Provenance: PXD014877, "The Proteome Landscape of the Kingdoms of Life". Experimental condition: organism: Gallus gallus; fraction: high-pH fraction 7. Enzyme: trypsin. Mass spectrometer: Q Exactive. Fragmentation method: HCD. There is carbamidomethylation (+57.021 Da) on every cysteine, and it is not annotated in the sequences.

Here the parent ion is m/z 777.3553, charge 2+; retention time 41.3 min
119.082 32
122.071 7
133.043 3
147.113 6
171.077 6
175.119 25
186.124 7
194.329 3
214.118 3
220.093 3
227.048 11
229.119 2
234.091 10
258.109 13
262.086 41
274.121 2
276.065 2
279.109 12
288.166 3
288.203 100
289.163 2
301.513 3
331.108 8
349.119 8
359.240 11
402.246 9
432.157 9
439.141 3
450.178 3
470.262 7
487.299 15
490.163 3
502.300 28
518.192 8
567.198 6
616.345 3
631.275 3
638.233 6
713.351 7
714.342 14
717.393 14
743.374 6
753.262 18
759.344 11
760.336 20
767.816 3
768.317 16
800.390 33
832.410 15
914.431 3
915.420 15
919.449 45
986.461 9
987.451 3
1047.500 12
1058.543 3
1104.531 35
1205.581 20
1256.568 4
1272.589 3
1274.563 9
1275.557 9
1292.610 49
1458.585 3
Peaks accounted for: 175.119 -> y1; 288.203 -> y2; 359.240 -> y3; 487.299 -> y5; 616.345 -> y6; 717.393 -> y7; 832.410 -> y8; 919.449 -> y9; 1047.500 -> y10; 1104.531 -> y11; 1205.581 -> y12; 1292.610 -> y13; 262.086 -> b2; 349.119 -> b3; 331.108 -> b3-H2O; 432.157 -> b4-H2O; 234.091 -> a2; 258.109 -> int EGA; 133.043 -> imm C(cam)
Call: TCSTGQSDTEGAALR - 90%
Mods: only the fixed ones | Mass error: +11.1 ppm | Matched intensity: 54% | Source protein: Rho GTPase activating protein 45 (ARHGAP45, A0A8V1ABJ6) | Position in protein: 1093-1107